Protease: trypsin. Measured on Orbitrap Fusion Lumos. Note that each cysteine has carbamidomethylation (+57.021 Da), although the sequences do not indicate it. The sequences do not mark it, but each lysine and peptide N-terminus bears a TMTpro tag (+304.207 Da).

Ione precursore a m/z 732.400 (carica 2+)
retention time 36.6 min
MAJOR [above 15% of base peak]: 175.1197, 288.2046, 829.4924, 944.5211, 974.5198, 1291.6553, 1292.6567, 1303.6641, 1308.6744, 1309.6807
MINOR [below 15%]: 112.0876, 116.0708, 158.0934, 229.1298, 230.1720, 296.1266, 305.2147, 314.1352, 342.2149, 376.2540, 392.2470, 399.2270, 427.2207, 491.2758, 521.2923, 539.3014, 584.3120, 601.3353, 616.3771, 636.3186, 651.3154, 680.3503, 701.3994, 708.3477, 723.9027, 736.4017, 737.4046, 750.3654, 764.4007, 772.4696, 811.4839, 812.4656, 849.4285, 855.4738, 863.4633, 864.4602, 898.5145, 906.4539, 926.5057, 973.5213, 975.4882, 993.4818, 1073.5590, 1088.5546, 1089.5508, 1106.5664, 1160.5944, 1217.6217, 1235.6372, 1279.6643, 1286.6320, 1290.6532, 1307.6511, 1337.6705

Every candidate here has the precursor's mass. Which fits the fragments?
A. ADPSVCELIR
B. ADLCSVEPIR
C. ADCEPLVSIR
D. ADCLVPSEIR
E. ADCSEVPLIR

Choose D, ADCLVPSEIR.

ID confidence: confident, 99%
Matched peaks:
y1 +R: 175.1197
y2 +I: 288.2046
y5 +PSE: 601.3353
y8 +CLV: 973.5213
y9 +D: 1088.5546
b1 +A: 376.2540
b2 +D: 491.2758
b3 +C: 651.3154
b4 +L: 764.4007
b5 +V: 863.4633
y1-NH3: 158.0934
y5-NH3: 584.3120
a4: 736.4017
imm(R-NH3): 112.0876
tag ion: 305.2147